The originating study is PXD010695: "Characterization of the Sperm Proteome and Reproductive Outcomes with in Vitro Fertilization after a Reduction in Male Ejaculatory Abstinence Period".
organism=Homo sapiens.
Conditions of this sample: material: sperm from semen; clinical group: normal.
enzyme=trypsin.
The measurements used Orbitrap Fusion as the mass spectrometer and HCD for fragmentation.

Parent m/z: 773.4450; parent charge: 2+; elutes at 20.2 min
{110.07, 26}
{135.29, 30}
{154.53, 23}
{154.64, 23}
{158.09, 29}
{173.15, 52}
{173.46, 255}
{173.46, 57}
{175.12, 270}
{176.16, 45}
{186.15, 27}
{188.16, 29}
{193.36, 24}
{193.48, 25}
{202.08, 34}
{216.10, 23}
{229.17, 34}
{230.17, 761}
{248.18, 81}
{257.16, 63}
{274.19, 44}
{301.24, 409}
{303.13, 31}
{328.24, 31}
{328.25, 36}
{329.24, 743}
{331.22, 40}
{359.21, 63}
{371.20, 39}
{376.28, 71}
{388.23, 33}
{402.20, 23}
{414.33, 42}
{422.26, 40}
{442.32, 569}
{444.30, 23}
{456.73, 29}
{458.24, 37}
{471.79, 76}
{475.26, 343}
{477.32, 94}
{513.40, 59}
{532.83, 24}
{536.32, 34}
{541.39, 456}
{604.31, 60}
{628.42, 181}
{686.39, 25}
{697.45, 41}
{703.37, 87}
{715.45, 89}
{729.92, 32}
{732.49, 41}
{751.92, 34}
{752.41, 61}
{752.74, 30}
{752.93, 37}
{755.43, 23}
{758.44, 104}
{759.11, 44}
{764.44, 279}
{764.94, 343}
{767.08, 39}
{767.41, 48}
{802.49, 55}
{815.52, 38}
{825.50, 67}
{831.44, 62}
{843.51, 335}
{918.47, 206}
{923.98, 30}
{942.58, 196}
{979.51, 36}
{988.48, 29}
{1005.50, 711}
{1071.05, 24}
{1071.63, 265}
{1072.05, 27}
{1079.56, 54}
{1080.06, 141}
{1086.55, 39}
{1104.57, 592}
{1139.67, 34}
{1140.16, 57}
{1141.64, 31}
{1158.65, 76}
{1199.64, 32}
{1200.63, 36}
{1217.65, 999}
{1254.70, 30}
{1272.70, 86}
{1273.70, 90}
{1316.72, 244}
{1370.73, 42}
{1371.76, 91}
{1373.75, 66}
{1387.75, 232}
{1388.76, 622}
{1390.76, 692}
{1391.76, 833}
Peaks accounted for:
- 175.12: y1
- 274.19: y2
- 388.23: y3
- 475.26: y4
- 604.31: y5
- 703.37: y6
- 918.47: y8
- 1005.50: y9
- 1104.57: y10
- 1217.65: y11
- 329.24: b1
- 442.32: b2
- 541.39: b3
- 628.42: b4
- 715.45: b5
- 843.51: b6
- 942.58: b7
- 1071.63: b8
- 1158.65: b9
- 1272.70: b10
- 1371.76: b11
- 158.09: y1-NH3
- 257.16: y2-NH3
- 371.20: y3-NH3
- 458.24: y4-NH3
- 1086.55: y10-H2O
- 1199.64: y11-H2O
- 1200.63: y11-NH3
- 697.45: b5-H2O
- 825.50: b6-H2O
- 1254.70: b10-H2O
- 301.24: a1
- 414.33: a2
- 513.40: a3
- 815.52: a6
- 764.44: parent-H2O++
- 202.08: int SN
- 216.10: int SQ
- 303.13: int SSQ
- 402.20: int VSSQ
- 230.17: tag ion
- 764.94: parent-H2O++ isotope
- 1273.70: b10 isotope
Peptide candidates:
  [TMT6plex]-VLVSSQVESNVR, probability 99%
Modifications: a TMT 6/10/11-plex tag on the N-terminus
Formula: C63[13C]4H117N18[15N]O22
Calculated mass: 1544.8725 Da
Backbone bonds with an ion: 11 of 11